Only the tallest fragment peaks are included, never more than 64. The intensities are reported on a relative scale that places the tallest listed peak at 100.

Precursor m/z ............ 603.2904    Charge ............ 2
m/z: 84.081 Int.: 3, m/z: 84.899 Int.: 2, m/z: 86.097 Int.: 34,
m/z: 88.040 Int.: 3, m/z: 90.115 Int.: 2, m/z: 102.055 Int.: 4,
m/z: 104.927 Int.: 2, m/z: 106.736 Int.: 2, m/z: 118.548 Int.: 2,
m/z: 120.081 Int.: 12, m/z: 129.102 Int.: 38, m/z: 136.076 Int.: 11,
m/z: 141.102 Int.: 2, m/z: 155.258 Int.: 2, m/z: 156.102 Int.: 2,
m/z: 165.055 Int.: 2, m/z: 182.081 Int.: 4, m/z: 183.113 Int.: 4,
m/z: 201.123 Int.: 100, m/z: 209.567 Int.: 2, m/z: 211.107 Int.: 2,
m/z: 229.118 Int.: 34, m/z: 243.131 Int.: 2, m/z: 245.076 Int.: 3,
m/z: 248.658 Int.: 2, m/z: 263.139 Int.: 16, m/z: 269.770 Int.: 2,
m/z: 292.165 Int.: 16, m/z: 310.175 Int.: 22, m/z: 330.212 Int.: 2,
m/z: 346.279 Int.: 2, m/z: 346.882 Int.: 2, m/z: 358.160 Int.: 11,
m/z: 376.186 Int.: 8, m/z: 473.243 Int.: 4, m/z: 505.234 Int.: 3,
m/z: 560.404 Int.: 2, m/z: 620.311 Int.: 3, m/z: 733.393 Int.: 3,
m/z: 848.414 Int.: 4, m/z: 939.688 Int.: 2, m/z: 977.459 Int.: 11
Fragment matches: 201.12 (a2); 229.12 (b2); 86.10 (immonium L/I); 310.18 (y2); 292.17 (y2-H2O); 120.08 (immonium F); 136.08 (immonium Y); 977.46 (y7); 358.16 (b3); 376.19 (int DLF); 848.41 (y6); 102.06 (immonium E); 182.08 (y1); 473.24 (y3); 88.04 (a1); 620.31 (y4); 733.39 (y5); 84.08 (immonium K-NH3); 245.08 (int ED); 243.13 (int LE); 211.11 (b2-H2O)
Call: DLEDLFYKY 0.99
Modified residues: none; Formula: C58H80N10O18; Calculated mass: 1204.5652 Da; Precursor mass error: +0.9 ppm; Bonds covered: 7 of 8; Taxon: Homo sapiens

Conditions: organism=Homo sapiens. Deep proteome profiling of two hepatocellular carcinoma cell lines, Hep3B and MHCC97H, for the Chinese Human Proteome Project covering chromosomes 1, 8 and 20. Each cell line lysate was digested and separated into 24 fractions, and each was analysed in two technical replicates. Sample conditions: run type: fraction series; strain: Hep3B; material: cells; health: hepatocellular carcinoma; method: Q Exactive, data-dependent LC-MS/MS; fraction: fraction 4. Fragmentation = HCD.